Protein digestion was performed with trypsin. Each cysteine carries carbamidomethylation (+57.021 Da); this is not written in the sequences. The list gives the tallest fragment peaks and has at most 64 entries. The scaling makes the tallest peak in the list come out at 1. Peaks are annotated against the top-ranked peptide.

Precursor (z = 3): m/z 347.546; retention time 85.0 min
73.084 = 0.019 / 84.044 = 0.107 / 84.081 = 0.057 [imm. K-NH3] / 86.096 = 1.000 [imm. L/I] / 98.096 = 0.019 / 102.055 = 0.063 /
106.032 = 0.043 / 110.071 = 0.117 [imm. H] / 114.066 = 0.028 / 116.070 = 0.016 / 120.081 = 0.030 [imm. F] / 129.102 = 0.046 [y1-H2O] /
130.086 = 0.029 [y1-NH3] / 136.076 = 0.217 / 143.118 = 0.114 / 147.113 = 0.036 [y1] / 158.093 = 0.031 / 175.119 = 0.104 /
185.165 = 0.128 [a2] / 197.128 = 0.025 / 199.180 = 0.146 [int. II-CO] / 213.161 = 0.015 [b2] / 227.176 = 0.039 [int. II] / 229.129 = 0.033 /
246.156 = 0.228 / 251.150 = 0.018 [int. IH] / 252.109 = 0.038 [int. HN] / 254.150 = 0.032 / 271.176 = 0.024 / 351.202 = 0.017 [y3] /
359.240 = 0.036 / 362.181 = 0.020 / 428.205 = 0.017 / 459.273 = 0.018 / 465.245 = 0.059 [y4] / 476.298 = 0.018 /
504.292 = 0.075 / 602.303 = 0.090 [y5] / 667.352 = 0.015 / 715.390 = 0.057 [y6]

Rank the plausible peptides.
1) VIIIHNGFK | 99%